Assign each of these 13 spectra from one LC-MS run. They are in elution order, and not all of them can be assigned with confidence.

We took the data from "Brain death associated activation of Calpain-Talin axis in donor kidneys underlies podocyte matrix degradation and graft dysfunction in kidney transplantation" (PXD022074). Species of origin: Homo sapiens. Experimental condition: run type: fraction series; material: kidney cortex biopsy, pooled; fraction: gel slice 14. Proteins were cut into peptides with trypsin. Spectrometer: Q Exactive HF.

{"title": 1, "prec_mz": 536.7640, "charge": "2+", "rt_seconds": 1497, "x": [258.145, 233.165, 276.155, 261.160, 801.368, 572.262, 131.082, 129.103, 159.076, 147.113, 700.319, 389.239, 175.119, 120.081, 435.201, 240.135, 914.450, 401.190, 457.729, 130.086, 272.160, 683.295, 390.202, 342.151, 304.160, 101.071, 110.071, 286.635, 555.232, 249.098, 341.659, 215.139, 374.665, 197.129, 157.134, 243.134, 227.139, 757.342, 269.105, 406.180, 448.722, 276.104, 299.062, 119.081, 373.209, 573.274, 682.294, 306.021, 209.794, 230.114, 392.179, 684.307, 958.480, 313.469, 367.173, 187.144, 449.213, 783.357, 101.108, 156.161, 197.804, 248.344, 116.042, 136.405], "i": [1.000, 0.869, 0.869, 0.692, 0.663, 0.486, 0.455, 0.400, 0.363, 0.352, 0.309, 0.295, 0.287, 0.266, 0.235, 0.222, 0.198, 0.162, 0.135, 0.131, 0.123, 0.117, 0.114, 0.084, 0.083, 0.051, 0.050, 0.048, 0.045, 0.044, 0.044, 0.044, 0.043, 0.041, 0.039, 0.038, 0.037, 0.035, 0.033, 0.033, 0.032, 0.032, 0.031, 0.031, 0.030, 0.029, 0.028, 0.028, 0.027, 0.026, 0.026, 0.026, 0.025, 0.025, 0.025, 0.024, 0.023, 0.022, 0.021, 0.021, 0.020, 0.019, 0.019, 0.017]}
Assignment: SALTQHMER
Est. probability: 99%
Molecular formula: C43H73N15O15S
Theoretical neutral mass: 1071.5131 Da
Mass error: +0.3 ppm
Share of listed intensity explained: 40%
Neutral mass: 1071.513 Da
Interpreted peaks: imm(Q) 101.07, imm(H) 110.07, a2 131.08, b2 159.08, y1 175.12, b3 272.16, y4(2+) 286.64, y2 304.16, y5-H2O(2+) 341.66, y5-NH3(2+) 342.15, internal TQH 367.17, b4 373.21, y6-H2O(2+) 392.18, y6(2+) 401.19, y3 435.20, y7-H2O(2+) 448.72, y7-NH3(2+) 449.21, y7(2+) 457.73, y4-NH3 555.23, y4 572.26, y5-NH3 683.30, y5 700.32, y6-H2O 783.36, y6 801.37, y7 914.45

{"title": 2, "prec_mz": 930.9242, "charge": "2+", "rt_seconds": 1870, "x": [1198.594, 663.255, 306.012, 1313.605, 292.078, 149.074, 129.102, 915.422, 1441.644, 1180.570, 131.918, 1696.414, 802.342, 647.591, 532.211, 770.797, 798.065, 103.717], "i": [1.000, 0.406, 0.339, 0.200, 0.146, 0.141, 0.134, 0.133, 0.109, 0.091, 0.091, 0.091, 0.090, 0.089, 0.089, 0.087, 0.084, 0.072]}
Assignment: MC[+57.0215]KQDPSVLHTEEMR
Est. probability: 90%
Molecular formula: C75H125N23O26S3
Theoretical neutral mass: 1859.8328 Da
Mass error: +0.5 ppm
Share of listed intensity explained: 67%
Neutral mass: 1859.834 Da
Interpreted peaks: b2 292.08, internal C[+57.0215]KQD 532.21, b5 663.26, y6 802.34, y7 915.42, y10-H2O 1180.57, y10 1198.59, y11 1313.61, y12 1441.64

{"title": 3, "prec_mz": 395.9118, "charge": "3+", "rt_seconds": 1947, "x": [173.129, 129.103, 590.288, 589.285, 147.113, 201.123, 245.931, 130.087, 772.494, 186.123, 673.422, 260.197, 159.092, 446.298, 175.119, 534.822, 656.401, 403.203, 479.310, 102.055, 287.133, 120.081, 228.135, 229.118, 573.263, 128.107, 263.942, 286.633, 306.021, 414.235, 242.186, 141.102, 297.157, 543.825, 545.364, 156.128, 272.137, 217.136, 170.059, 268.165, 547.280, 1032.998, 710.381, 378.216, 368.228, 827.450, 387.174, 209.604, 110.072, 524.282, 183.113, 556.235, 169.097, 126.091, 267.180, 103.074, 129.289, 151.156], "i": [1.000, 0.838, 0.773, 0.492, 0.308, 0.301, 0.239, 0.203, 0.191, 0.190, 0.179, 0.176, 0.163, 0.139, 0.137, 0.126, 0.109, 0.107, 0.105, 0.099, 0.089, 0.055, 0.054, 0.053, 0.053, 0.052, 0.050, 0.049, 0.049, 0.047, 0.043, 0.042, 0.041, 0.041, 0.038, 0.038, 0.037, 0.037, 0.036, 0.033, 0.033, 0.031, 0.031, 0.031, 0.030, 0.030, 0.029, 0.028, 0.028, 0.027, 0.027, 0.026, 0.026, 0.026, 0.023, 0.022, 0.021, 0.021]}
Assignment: VEGKVQVSVLK
Est. probability: 99%
Molecular formula: C53H96N14O16
Theoretical neutral mass: 1184.7129 Da
Mass error: +0.6 ppm
Share of listed intensity explained: 41%
Neutral mass: 1184.714 Da
Interpreted peaks: imm(E) 102.06, y1-H2O 129.10, y1-NH3 130.09, y1 147.11, a2 201.12, b2 229.12, y2-H2O 242.19, y2 260.20, b4 414.24, y4 446.30, y9(2+) 479.31, y10-H2O(2+) 534.82, y10(2+) 543.83, y5 545.36, y6-NH3 656.40, y6 673.42, y7 772.49, b8 827.45

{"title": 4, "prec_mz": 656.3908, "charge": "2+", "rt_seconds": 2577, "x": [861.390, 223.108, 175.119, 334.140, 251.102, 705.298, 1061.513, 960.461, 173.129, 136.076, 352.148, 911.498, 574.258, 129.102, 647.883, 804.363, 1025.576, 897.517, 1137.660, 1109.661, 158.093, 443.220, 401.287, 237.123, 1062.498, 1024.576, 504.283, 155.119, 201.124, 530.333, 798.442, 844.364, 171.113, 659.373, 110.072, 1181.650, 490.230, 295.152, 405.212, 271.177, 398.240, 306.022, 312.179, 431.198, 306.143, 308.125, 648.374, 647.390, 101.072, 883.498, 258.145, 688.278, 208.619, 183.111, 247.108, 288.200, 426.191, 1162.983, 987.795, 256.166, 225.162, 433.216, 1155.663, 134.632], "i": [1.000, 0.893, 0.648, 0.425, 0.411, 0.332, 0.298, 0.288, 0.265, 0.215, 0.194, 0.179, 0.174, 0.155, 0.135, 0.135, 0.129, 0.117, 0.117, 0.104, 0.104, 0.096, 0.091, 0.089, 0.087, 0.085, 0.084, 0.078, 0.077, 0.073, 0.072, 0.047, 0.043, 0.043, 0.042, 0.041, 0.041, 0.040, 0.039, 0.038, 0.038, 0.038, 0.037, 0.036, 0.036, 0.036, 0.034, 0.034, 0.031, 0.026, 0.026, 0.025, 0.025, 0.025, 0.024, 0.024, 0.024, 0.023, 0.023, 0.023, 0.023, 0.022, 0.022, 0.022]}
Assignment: LGVQVREELLR
Est. probability: 99%
Molecular formula: C57H102N18O17
Theoretical neutral mass: 1310.7670 Da
Mass error: +0.0 ppm
Share of listed intensity explained: 28%
Neutral mass: 1310.767 Da
Interpreted peaks: imm(Q) 101.07, y1-NH3 158.09, b2 171.11, y1 175.12, y2-NH3 271.18, y2 288.20, b4 398.24, y3 401.29, b9-NH3(2+) 504.28, y4 530.33, precursor-H2O(2+) 647.39, precursor-NH3(2+) 647.88, y5 659.37, y6-NH3 798.44, a8 883.50, y7-NH3 897.52, b8 911.50, b9 1024.58, y8-NH3 1025.58, a10 1109.66, b10 1137.66, y10-NH3 1181.65
Likely also present: SYTVGVMMMHR (2+), giving b2 251.10, y2 312.18, b3 352.15, y3 443.22, y4 574.26, y5 705.30, y6 804.36, y7 861.39, y8 960.46

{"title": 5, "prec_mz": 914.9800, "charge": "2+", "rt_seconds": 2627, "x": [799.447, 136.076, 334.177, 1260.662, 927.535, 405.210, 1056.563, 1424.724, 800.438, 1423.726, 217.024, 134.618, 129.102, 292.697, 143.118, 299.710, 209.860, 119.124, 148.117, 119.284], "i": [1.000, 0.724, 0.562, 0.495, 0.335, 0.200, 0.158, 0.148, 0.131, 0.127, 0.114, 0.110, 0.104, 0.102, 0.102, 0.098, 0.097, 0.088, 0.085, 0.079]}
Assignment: no peptide assigned
Neutral mass: 1827.945 Da
Several fragments fit a peptide of similar m/z: GIYAYGFEKPSAIQQR (2+), giving b3 334.18, b4 405.21, y7 799.45, y8 927.54, y11 1260.66, y12 1423.73

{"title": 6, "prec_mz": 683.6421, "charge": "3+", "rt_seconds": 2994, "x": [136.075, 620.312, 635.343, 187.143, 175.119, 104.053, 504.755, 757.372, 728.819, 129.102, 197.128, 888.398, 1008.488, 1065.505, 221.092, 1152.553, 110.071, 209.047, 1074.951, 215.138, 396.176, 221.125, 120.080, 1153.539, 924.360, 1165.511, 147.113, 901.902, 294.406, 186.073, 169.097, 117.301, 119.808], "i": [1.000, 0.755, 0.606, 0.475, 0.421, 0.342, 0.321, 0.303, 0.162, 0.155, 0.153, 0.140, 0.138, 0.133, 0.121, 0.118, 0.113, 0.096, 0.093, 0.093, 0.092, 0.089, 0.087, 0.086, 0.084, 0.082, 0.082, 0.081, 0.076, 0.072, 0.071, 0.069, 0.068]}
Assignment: YGMQLYQNYMHPYQGR
Est. probability: 90%
Molecular formula: C92H129N25O25S2
Theoretical neutral mass: 2047.9033 Da
Mass error: +0.6 ppm
Share of listed intensity explained: 51%
Neutral mass: 2047.904 Da
Interpreted peaks: imm(M) 104.05, imm(H) 110.07, imm(Y) 136.08, y1 175.12, b2 221.09, y5 620.31, y11(2+) 728.82, y6 757.37, y7 888.40, y9 1165.51

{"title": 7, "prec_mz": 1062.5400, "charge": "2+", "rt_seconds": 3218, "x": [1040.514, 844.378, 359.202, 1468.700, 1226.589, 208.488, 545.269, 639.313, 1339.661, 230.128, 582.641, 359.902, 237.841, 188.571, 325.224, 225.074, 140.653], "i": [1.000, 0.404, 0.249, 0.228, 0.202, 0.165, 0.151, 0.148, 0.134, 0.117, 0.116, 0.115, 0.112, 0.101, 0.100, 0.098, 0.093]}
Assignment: QSVANGVEISVPVPSDADSPR
Est. probability: 90%
Molecular formula: C89H146N26O34
Theoretical neutral mass: 2123.0495 Da
Mass error: +7.5 ppm
Share of listed intensity explained: 71%
Neutral mass: 2123.065 Da
Interpreted peaks: y3 359.20, y5 545.27, b7-NH3 639.31, y8 844.38, y10 1040.51, y12 1226.59, y13 1339.66, y14 1468.70

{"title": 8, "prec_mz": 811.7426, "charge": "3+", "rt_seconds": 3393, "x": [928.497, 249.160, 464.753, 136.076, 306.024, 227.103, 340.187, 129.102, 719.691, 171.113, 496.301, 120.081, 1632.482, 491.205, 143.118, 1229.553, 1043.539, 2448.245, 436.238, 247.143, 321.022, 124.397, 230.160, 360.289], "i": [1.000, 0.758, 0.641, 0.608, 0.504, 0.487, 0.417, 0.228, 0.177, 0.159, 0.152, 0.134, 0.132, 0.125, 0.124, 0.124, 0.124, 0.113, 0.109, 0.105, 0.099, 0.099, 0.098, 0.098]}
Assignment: YLPELMAEKDSLDPSFTHALR
Est. probability: 60%
Runners-up: other [40%]
Neutral mass: 2432.206 Da
Interpreted peaks: imm(F) 120.08, imm(Y) 136.08, internal PE 227.10, a2 249.16, internal LPE 340.19, y8(2+) 464.75, y4 496.30, y19(3+) 719.69, y8 928.50, y9 1043.54

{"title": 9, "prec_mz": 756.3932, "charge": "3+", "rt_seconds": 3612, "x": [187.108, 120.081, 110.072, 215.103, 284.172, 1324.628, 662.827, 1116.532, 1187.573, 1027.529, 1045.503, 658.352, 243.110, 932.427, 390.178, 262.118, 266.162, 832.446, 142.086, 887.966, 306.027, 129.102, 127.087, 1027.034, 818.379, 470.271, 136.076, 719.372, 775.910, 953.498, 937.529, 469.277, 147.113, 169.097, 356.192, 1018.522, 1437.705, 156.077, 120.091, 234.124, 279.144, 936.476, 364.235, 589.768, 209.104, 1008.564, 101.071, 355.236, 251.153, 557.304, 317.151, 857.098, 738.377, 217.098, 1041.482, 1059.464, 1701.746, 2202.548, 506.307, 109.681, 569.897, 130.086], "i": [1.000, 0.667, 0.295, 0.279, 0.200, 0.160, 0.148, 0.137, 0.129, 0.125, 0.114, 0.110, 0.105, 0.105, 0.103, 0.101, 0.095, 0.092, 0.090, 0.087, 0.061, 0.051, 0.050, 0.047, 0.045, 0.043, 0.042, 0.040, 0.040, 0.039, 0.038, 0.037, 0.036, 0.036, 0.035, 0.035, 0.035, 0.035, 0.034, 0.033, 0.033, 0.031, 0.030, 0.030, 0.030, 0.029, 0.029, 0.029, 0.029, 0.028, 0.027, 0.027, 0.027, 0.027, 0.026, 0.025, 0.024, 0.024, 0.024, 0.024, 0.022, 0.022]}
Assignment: DVFNQLLIHAALNC[+57.0215]TSSVHK
Est. probability: 99%
Molecular formula: C99H159N29O30S
Theoretical neutral mass: 2266.1528 Da
Mass error: +2.2 ppm
Share of listed intensity explained: 83%
Neutral mass: 2266.158 Da
Interpreted peaks: imm(Q) 101.07, imm(H) 110.07, imm(F) 120.08, y1-H2O 129.10, y1-NH3 130.09, y1 147.11, a2 187.11, internal HA 209.10, b2 215.10, internal FN-CO 234.12, internal NQ 243.11, internal FN 262.12, y2-H2O 266.16, y2 284.17, internal QLL 355.24, internal NQL 356.19, internal LIH 364.24, internal FNQ 390.18, internal NQLL 469.28, y4 470.27, y5 557.30, y6 658.35, y12(2+) 662.83, y13(2+) 719.37, y14(2+) 775.91, y7 818.38, y15(2+) 832.45, y16-NH3(2+) 887.97, y8 932.43, y17(2+) 953.50, y18-NH3(2+) 1018.52, y18(2+) 1027.03, y9 1045.50, y10 1116.53, y11 1187.57, y12 1324.63, y13 1437.71

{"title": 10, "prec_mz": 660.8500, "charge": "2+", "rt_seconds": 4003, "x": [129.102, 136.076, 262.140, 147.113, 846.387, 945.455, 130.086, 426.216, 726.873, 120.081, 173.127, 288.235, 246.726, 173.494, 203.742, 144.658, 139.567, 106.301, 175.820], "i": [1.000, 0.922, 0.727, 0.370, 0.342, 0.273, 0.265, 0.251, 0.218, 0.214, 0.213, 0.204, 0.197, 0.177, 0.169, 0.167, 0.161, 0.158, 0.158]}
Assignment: no confident match
Neutral mass: 1319.685 Da

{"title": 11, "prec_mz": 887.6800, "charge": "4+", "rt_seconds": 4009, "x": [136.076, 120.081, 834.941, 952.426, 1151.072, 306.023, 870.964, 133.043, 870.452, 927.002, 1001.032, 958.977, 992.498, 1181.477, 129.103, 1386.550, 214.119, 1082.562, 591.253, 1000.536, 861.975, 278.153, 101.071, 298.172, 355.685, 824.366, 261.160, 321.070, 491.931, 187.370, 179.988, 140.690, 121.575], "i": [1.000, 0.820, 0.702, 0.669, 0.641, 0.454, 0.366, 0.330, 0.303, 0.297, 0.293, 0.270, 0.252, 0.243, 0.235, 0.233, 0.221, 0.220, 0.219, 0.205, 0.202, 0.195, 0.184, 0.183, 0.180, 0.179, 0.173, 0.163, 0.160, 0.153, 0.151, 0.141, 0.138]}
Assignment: [-17.0265]-QMPDNRVQC[+57.0215]C[+57.0215]LYFIAPSGHGLKPLDIEFMK
Est. probability: 90%
Molecular formula: C158H243N41O44S4
Theoretical neutral mass: 3546.6920 Da
Mass error: -0.3 ppm
Share of listed intensity explained: 59%
Neutral mass: 3546.691 Da
Interpreted peaks: imm(Q) 101.07, imm(F) 120.08, y1-H2O 129.10, imm(C(cam)) 133.04, imm(Y) 136.08, internal FI 261.16, y2 278.15, internal C[+57.0215]C[+57.0215] 321.07, b7 824.37, y15(2+) 834.94, y16(2+) 870.45, y17(2+) 927.00, b8 952.43, y8 992.50, y18(2+) 1000.54, y18(2+) 13C 1001.03

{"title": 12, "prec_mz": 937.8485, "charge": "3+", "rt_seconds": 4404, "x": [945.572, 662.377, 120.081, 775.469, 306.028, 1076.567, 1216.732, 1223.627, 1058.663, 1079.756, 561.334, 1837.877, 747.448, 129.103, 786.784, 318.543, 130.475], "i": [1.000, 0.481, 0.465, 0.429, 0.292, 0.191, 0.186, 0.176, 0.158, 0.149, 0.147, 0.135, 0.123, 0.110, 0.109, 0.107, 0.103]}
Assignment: KSAAGYNLTGLFVGSEGTLGLITATTLR
Est. probability: 90%
Molecular formula: C125H207N33O40
Theoretical neutral mass: 2810.5178 Da
Mass error: +2.1 ppm
Share of listed intensity explained: 74%
Neutral mass: 2810.524 Da
Interpreted peaks: imm(F) 120.08, y5 561.33, y6 662.38, y7 775.47, y9 945.57, y10 1058.66, b11 1076.57, y12 1216.73, b12 1223.63

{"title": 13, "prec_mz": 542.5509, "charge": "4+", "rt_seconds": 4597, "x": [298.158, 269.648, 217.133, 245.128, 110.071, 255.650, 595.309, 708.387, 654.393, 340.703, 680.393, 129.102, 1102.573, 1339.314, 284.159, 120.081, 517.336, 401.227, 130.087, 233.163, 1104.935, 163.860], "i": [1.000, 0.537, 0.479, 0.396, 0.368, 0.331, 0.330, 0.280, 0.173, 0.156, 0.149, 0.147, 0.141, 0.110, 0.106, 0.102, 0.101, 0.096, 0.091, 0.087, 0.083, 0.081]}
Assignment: RFPHGIPFLADYVHSLGLK
Est. probability: 90%
Molecular formula: C104H155N27O24
Theoretical neutral mass: 2166.1738 Da
Mass error: +0.3 ppm
Share of listed intensity explained: 79%
Neutral mass: 2166.174 Da
Interpreted peaks: imm(H) 110.07, imm(F) 120.08, y1-H2O 129.10, y1-NH3 130.09, internal FP-CO 217.13, internal FP 245.13, b4(2+) 269.65, b5(2+) 298.16, b3 401.23, y5 517.34, b5 595.31, y6 654.39, b6 708.39, y10 1102.57